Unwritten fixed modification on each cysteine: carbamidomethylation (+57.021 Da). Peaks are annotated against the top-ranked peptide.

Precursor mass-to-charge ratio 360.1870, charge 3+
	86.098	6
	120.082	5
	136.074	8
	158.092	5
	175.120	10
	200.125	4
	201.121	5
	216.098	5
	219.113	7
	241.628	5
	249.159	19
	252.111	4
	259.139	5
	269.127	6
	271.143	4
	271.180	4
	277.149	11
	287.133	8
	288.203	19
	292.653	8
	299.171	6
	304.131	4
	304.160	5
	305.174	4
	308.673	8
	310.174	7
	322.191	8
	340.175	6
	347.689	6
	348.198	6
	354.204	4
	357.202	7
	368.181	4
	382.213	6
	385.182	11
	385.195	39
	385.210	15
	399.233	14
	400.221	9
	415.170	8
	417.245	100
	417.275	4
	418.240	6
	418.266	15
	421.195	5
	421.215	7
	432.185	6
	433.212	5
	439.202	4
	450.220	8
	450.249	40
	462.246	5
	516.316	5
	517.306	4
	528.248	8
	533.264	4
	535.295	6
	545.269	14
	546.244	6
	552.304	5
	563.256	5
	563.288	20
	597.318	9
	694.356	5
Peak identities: 175.120 y1+; 322.191 y2+; 450.249 y3+; 597.318 y4+; 347.689 y5++; 385.195 b3+; 241.628 b4++; 158.092 y1-NH3+; 357.202 a3+; 120.082 immonium F
Candidate: RNNPFQFR
Match probability: 99%
PTMs: none
Calculated mass: 1077.5468 Da
Precursor error: -7.1 ppm
Matched intensity: 21%
Bonds covered: 5 of 7
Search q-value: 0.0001
Protein: Cleavage and polyadenylation specificity factor subunit 2 (CPSF2, Q9P2I0)
Taxon: Homo sapiens
Neutral mass: 1077.539 Da

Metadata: The sample was sourced from Homo sapiens. Tryptic peptides from 4 µg cell lysate, injected onto 2 m monolithic silica C18 capillary column (100 µm i.d.), 8 h gradient at 500 nL/min, TripleTOF 5600. Recorded for this sample: material: induced pluripotent stem cells; strain: 32R1-P32. The protease here was trypsin. Run on TripleTOF 5600.